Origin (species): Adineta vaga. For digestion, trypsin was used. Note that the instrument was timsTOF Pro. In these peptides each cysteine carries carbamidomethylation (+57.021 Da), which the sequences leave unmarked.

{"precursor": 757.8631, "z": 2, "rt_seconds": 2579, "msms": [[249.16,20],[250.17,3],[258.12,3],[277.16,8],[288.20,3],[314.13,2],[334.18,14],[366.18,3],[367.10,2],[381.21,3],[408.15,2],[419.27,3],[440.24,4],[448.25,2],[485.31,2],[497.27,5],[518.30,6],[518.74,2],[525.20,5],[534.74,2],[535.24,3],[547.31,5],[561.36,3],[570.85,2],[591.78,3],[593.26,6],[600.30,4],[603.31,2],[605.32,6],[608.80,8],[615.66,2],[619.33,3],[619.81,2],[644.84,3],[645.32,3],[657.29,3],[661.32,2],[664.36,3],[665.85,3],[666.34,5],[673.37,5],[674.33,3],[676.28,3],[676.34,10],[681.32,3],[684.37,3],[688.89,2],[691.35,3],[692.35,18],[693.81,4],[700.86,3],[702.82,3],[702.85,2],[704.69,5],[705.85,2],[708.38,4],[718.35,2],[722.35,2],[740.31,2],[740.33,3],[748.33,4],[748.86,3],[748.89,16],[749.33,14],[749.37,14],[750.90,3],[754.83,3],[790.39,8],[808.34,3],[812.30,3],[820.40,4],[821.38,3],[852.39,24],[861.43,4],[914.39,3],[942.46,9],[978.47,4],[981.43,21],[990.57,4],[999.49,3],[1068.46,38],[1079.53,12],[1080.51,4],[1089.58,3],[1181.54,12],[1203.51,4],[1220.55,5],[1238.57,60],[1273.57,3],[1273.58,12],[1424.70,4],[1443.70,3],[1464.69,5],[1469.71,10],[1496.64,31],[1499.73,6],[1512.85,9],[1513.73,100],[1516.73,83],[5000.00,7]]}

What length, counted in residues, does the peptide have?
13 residues.

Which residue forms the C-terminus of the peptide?
Arginine (R)

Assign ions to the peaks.
y2 = 288.20 | y4 = 518.30 | y5 = 605.32 | y6 = 692.35 | y7 = 852.39 | y8 = 981.43 | y9 = 1068.46 | y9++ = 534.74 | y10 = 1181.54 | y11 = 1238.57 | y12++ = 676.34 | b2 = 277.16 | b3 = 334.18 | y11-H2O = 1220.55 | b6-H2O = 645.32 | a2 = 249.16 | precursor-H2O++ = 748.86 | y9++ 13C = 535.24

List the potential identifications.
- YIGLSECSSETLR (secure, 99%)

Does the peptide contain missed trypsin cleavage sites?
Zero missed sites.

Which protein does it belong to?
NADP-dependent oxidoreductase domain-containing protein (EDS130_LOCUS37385, A0A815MF76, Adineta ricciae), residues 152 to 164.

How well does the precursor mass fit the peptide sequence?
Since the calculated m/z is 757.8614, the error works out to +2.2 ppm.